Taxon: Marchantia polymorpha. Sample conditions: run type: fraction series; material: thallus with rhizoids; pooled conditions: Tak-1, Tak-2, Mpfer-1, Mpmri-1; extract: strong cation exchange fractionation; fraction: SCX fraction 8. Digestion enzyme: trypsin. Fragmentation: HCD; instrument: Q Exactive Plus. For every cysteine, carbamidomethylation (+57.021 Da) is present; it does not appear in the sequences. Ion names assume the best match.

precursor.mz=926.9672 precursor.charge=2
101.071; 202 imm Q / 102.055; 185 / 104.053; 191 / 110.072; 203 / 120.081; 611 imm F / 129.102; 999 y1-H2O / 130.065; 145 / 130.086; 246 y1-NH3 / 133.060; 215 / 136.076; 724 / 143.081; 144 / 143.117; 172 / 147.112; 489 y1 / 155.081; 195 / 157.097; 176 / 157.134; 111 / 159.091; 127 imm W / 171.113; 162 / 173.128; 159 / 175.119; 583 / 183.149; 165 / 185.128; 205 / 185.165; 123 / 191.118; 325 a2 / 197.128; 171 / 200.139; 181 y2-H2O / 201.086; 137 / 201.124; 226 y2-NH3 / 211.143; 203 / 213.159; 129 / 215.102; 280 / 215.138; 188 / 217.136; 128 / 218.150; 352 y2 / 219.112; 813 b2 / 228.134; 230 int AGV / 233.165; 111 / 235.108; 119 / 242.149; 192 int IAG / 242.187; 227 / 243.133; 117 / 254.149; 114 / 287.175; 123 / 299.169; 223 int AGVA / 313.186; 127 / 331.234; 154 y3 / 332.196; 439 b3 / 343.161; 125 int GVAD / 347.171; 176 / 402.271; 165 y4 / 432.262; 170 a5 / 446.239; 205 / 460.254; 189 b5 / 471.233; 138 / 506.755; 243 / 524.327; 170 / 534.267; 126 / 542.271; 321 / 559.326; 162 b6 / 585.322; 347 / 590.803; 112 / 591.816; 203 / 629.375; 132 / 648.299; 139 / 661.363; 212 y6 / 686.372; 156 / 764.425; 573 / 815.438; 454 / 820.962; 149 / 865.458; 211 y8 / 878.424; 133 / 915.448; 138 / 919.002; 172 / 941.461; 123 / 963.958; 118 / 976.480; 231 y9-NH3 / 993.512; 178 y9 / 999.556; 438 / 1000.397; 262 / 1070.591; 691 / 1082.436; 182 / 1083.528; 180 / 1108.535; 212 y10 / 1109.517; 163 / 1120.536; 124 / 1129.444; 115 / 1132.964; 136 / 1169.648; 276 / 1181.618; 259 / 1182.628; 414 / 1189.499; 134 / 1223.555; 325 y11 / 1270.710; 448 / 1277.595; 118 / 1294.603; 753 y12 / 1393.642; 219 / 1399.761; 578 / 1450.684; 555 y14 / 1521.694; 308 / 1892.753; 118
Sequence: AFIAGVADDQGFGW(+15.99)AIAK
Certainty: 75%
Next best: other [25%]
Precursor neutral mass: 1851.920 Da